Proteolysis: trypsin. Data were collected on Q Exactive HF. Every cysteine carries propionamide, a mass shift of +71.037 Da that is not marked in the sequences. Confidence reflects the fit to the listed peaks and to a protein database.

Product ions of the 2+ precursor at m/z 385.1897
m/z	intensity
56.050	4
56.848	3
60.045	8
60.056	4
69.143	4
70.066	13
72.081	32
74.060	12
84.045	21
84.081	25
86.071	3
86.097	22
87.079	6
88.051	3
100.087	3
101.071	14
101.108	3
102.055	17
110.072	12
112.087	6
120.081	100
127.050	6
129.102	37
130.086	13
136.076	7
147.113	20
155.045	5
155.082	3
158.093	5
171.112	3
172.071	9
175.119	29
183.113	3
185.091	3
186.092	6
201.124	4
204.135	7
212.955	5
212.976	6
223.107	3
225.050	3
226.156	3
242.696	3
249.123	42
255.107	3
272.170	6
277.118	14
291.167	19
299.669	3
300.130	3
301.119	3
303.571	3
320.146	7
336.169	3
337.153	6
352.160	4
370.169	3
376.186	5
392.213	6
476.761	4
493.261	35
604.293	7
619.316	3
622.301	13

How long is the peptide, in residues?
Peptide length = 7 residues.

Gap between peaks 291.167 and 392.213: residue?
Spacing 101.046 -> threonine (T), residue mass 101.048.

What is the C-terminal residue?
Lysine, written K.

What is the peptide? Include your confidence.
FETTSGK
Probability correct: 99%
Next best: none

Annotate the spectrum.
imm S (60.05) | imm T (74.06) | imm E-H2O (84.05) | imm K-NH3 (84.08) | imm K (101.11) | imm E (102.06) | imm F (120.08) | y1-H2O (129.10) | y1-NH3 (130.09) | y1 (147.11) | y2 (204.14) | a2 (249.12) | b2 (277.12) | y3 (291.17) | precursor-H2O²⁺ (376.19) | y4 (392.21) | y5 (493.26) | y6-H2O (604.29) | y6 (622.30)